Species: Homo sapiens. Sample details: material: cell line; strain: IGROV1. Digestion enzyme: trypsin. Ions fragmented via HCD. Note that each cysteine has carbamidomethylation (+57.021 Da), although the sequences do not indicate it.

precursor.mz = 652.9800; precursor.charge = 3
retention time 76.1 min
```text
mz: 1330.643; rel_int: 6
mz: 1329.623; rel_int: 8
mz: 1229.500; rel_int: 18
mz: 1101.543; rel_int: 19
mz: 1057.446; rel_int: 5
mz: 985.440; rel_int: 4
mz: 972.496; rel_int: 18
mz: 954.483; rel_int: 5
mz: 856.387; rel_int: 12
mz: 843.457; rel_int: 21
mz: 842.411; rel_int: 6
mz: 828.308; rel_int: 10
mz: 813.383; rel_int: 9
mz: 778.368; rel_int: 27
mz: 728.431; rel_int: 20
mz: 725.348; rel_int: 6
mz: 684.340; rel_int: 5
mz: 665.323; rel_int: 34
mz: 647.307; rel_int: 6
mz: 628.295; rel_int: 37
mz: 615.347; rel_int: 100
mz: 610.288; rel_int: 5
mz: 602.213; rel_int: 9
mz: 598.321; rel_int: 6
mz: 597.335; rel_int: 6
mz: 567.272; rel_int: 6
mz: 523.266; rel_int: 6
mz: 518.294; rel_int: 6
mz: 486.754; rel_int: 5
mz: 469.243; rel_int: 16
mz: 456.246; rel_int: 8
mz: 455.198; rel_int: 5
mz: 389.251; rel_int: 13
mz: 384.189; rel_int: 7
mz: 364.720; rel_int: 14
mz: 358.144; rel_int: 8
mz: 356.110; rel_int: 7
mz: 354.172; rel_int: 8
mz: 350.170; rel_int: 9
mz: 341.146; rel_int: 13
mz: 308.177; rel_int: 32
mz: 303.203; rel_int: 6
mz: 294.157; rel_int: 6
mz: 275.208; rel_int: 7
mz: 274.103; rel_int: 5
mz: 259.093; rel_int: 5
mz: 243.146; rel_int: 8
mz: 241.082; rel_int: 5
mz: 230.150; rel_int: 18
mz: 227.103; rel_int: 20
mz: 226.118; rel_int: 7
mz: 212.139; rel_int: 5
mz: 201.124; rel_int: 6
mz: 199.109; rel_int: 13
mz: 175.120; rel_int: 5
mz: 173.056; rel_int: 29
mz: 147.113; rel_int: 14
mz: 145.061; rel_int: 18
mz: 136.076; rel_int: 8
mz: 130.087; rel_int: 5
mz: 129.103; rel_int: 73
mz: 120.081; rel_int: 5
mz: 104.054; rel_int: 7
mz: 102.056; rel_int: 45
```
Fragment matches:
ion	m/z
y(1) +K	147.11
y(2) +K	275.21
y(3) +N	389.25
y(4) +E	518.29
y(5) +P	615.35
y(5) 2+	308.18
y(6) +L	728.43
y(6) 2+	364.72
y(7) +D	843.46
y(8) +E	972.50
y(8) 2+	486.75
y(9) +E	1101.54
y(11) 2+ +PM	665.32
y(13) 2+ +PE	778.37
y(14) 2+ +K	842.41
b(1) +[+43.0058]-E	173.06
b(2) +T	274.10
b(5) +KPE	628.30
b(6) +P	725.35
b(7) +M	856.39
b(8) +E	985.44
b(10) +ED	1229.50
y(1)-H2O	129.10
y(1)-NH3	130.09
y(5)-H2O	597.34
y(5)-NH3	598.32
y(8)-H2O	954.48
b(3)-H2O	384.19
b(5)-H2O	610.29
b(6)-H2O 2+	354.17
a(1)	145.06
precursor-NH3 3+	647.31
internal PE-CO	199.11
internal TK-H2O	212.14
internal PE	227.10
internal TK	230.15
internal EE-H2O	241.08
internal NK	243.15
internal EE	259.09
internal PEN	341.15
internal EPM	358.14
internal PEPM	455.20
internal TKPE	456.25
internal PENK	469.24
internal PMEED	602.21
immonium E	102.06
immonium M	104.05
Ranking:
1) [+43.0058]-ETKPEPMEEDLPENKK | secure
Mods: carbamylation on the N-terminus | Calculated mass: 1955.9146 Da | Precursor error: +1.8 ppm | Share of listed intensity explained: 87% | Bond coverage: 14 of 15 | Measured neutral mass: 1955.918 Da